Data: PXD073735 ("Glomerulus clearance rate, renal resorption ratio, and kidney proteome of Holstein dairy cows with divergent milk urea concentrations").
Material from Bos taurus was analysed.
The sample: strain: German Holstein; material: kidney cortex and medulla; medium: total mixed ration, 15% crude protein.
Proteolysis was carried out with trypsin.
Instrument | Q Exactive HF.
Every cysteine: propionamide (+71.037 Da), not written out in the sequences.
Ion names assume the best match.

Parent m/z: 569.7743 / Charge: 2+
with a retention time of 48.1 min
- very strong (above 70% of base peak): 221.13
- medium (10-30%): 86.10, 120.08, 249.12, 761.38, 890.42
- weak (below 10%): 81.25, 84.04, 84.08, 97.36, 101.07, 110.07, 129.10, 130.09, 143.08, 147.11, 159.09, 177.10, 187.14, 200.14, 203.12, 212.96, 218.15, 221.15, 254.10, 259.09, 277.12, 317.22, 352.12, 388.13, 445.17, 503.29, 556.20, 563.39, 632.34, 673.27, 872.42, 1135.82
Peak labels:
- y1 +K, 147.11
- y2 +A, 218.15
- y3 +V, 317.22
- y4 +W, 503.29
- y5 +E, 632.34
- y6 +E, 761.38
- y7 +E, 890.42
- b2 +TF, 249.12
- y1-H2O, 129.10
- y1-NH3, 130.09
- y2-H2O, 200.14
- y7-H2O, 872.42
- a2, 221.13
- internal EE, 259.09
- internal FE, 277.12
- internal EEE, 388.13
- internal EEW, 445.17
- imm. E-H2O, 84.04
- imm. K-NH3, 84.08
- imm. F, 120.08
- imm. W, 159.09
Best candidate: TFEEEWVAK
Confidence: confident, 99%
Alternatives: none
Modifications: none | Calculated mass: 1137.5342 Da | Matched intensity: 79% | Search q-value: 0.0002 | Organism: Bos taurus | Observed mass: 1137.534 Da